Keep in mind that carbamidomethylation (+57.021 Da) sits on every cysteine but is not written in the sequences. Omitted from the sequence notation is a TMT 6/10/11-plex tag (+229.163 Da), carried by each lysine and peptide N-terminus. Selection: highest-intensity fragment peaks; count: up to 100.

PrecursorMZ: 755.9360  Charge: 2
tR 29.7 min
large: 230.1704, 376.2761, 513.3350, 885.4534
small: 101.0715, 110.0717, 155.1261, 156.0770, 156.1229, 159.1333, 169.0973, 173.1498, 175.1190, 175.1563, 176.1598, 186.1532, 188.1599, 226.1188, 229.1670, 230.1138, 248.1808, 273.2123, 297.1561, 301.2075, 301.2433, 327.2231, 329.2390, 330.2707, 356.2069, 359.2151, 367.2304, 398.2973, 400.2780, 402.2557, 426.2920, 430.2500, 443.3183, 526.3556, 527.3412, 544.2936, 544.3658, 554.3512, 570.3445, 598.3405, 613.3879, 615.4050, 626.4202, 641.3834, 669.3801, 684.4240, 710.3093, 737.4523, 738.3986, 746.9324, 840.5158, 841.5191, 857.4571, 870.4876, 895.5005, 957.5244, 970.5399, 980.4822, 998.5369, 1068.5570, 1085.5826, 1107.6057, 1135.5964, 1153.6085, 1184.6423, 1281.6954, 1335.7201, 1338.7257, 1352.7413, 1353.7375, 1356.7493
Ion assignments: {"y1": 376.2761, "y2": 513.3350, "y3": 626.4202, "y5": 870.4876, "y6": 957.5244, "y7": 1085.5826, "y8": 1184.6423, "b1": 327.2231, "b2": 426.2920, "b3": 554.3512, "b4": 641.3834, "b6": 885.4534, "b7": 998.5369, "b8": 1135.5964, "y4-H2O": 737.4523, "y7-NH3": 1068.5570, "b5-H2O": 738.3986, "a2": 398.2973, "a3": 526.3556, "a4": 613.3879, "a6": 857.4571, "a7": 970.5399, "a8": 1107.6057, "parent-H2O(2+)": 746.9324, "Imm-Q": 101.0715, "Imm-H": 110.0717, "tag ion": 230.1704}
Putative peptide: PVQSDELHK
Estimated confidence: 99%
Chemical formula: C61[13C]8H113N15[15N]2O20
Cleavages seen: 7 of 8
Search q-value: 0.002
From protein: Myotilin (Myot, Q9JIF9)
Position in protein: 287-295
Organism: Mus musculus
Neutral mass: 1509.857 Da
Order not fixed by the main ion series: D5-E6

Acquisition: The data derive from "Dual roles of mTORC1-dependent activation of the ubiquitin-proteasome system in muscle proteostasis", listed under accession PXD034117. The sample derives from Mus musculus. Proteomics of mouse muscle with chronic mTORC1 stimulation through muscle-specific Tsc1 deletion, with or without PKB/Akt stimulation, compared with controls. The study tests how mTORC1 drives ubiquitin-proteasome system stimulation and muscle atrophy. For digestion, trypsin was used. Recorded on Q Exactive HF.